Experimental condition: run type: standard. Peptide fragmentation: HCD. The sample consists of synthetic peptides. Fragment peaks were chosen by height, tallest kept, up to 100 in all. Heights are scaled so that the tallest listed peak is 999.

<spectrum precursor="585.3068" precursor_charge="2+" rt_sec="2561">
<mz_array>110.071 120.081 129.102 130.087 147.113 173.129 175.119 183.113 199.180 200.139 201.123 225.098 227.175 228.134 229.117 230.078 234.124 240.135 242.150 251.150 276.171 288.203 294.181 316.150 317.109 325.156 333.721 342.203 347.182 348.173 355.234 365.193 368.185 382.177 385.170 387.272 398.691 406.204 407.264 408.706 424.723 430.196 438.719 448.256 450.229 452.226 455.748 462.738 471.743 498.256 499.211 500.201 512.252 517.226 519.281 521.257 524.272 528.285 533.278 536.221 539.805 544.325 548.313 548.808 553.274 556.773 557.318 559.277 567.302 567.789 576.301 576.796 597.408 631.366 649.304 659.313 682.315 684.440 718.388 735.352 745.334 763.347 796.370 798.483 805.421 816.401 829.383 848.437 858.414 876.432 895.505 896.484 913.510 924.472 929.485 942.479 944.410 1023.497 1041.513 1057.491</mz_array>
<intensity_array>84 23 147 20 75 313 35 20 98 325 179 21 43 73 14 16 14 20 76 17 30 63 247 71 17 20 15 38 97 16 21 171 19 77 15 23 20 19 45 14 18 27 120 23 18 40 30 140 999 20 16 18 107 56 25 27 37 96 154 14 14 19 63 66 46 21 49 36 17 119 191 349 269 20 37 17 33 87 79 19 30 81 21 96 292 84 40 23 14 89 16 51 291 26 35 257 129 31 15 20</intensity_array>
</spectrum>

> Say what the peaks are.
147.11 → y1
294.18 → y2
407.26 → y3
544.33 → y4
718.39 → y6
805.42 → y7
942.48 → y8
471.74 → y8++
528.29 → y9++
228.13 → b2
365.19 → b3
452.23 → b4
763.35 → b7
382.18 → b7++
876.43 → b8
438.72 → b8++
1023.50 → b9
512.25 → b9++
129.10 → y1-H2O
130.09 → y1-NH3
276.17 → y2-H2O
924.47 → y8-H2O
462.74 → y8-H2O++
519.28 → y9-H2O++
347.18 → b3-H2O
745.33 → b7-H2O
858.41 → b8-H2O
200.14 → a2
735.35 → a7
848.44 → a8
576.30 → precursor-H2O++
576.80 → precursor-NH3++
225.10 → internal HS
251.15 → internal IH
110.07 → Imm-H
120.08 → Imm-F

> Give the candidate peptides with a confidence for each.
1) NIHSSSHIFK (confidence 99%)

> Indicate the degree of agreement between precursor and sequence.
Expected m/z 585.3067; deviation +0.1 ppm.

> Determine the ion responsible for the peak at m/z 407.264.
The ion observed at m/z 407.264 is y3. It represents the last 3 residues (IFK), charge 1+.